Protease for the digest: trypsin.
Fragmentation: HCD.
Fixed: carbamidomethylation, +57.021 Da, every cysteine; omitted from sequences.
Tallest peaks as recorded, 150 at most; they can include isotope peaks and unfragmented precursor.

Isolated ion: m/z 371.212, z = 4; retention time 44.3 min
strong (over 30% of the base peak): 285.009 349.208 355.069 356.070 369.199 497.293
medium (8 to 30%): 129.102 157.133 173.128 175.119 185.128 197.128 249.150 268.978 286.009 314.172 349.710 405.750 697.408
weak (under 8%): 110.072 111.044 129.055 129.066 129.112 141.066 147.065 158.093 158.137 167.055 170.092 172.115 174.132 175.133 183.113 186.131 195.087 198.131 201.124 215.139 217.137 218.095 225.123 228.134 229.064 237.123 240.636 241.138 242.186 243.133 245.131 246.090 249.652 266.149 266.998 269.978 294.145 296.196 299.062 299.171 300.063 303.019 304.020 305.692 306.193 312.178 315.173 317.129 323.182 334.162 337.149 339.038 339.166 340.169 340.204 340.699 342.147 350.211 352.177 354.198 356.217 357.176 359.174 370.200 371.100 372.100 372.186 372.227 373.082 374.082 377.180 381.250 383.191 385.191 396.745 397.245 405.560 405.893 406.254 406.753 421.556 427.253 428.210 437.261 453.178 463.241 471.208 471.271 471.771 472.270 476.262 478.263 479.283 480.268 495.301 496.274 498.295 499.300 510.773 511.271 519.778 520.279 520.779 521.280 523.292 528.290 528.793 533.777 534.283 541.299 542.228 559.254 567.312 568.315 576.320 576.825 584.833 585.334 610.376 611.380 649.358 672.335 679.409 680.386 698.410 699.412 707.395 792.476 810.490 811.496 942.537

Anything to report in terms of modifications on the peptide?
No, none to report.

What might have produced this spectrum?
ALELNMLSLKGHR
Reliability: high, 99%
Close rivals: n/a

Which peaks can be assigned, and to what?
110.072 Imm-H
129.112 Imm-R
157.133 a2
158.093 y1-NH3
158.137 a2 M+1
173.128 int LS-CO
174.132 int LS-CO M+1
175.119 y1
183.113 int LS-H2O
185.128 b2
186.131 b2 M+1
195.087 int GH
201.124 int LS
215.139 int LE-CO
217.137 int ML-CO
218.095 int NM-CO
225.123 int LE-H2O
228.134 int LN
240.636 y4-NH3++
241.138 y4-NH3++ M+1
242.186 int LK
243.133 int LE
245.131 int ML
246.090 int NM
249.150 y4++
249.652 y4++ M+1
305.692 y5++
306.193 y5++ M+1
312.178 y2
314.172 b3
315.173 b3 M+1
323.182 int KGH
339.166 int ELN-H2O
340.169 int ELN-H2O M+1
340.204 y6-H2O++
340.699 y6-NH3++
349.208 y6++
349.710 y6++ M+1
350.211 y6++ M+2
356.217 int LEL
357.176 int ELN
359.174 int LNM
369.199 y3
370.200 y3 M+1
396.745 y7-H2O++
397.245 y7-H2O++ M+1
405.750 y7++
406.254 y7++ M+1
406.753 y7++ M+2
427.253 b4
471.271 y8++
471.771 y8++ M+1
472.270 y8++ M+2
479.283 y4-H2O
480.268 y4-NH3
497.293 y4
498.295 y4 M+1
499.300 y4 M+2
519.778 y9-NH3++
520.279 y9-NH3++ M+1
520.779 y9-NH3++ M+2
521.280 y9-NH3++ M+3
528.290 y9++
528.793 y9++ M+1
541.299 b5
576.320 y10-NH3++
576.825 y10-NH3++ M+1
584.833 y10++
610.376 y5
611.380 y5 M+1
649.358 y11++
672.335 b6
680.386 y6-NH3
697.408 y6
698.410 y6 M+1
699.412 y6 M+2
792.476 y7-H2O
810.490 y7
811.496 y7 M+1